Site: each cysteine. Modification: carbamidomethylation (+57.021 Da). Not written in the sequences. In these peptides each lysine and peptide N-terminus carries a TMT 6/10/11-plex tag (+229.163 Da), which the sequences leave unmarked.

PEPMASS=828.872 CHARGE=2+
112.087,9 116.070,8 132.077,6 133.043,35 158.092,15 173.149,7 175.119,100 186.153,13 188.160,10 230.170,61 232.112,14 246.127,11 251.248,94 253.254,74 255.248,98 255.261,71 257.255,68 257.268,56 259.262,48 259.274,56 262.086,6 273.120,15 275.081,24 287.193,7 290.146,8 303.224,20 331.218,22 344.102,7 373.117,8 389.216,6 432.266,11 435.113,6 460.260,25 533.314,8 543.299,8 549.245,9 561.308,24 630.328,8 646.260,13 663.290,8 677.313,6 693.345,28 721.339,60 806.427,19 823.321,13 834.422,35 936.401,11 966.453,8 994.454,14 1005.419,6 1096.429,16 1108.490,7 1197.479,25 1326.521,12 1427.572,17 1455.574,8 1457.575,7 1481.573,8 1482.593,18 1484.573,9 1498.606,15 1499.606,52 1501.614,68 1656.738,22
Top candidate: TETCLCNCVDR, probability 99%
Modified residues: only the fixed ones; Bond coverage: 10 of 10; From protein: Mitochondrial import inner membrane translocase subunit (MGAL_10B077171, A0A8B6G0I9); Protein positions: 75-85
Annotated peaks:
112.087,9(Imm-R-NH3) 116.070,8(?) 132.077,6(?) 133.043,35(Imm-C(cam)) 158.092,15(y1-NH3+) 173.149,7(?) 175.119,100(y1+) 186.153,13(?) 188.160,10(?) 230.170,61(tag ion) 232.112,14(?) 246.127,11(?) 251.248,94(?) 253.254,74(?) 255.248,98(?) 255.261,71(?) 257.255,68(?) 257.268,56(?) 259.262,48(?) 259.274,56(?) 262.086,6(?) 273.120,15(y2-NH3+) 275.081,24(?) 287.193,7(?) 290.146,8(y2+) 303.224,20(a1+) 331.218,22(b1+) 344.102,7(?) 373.117,8(?) 389.216,6(y3+) 432.266,11(a2+) 435.113,6(internal CNC) 460.260,25(b2+) 533.314,8(a3+) 543.299,8(b3-H2O+) 549.245,9(y4+) 561.308,24(b3+) 630.328,8(?) 646.260,13(y5-NH3+) 663.290,8(y5+) 677.313,6(?) 693.345,28(a4+) 721.339,60(b4+) 806.427,19(a5+) 823.321,13(y6+) 834.422,35(b5+) 936.401,11(y7+) 966.453,8(a6+) 994.454,14(b6+) 1005.419,6(?) 1096.429,16(y8+) 1108.490,7(b7+) 1197.479,25(y9+) 1326.521,12(y10+) 1427.572,17(?) 1455.574,8(?) 1457.575,7(?) 1481.573,8(?) 1482.593,18(?) 1484.573,9(?) 1498.606,15(?) 1499.606,52(?) 1501.614,68(?) 1656.738,22(p+)

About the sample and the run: The sample was taken from Mytilus galloprovincialis. Digestion was done with trypsin. Acquisition instrument: LTQ Orbitrap Elite.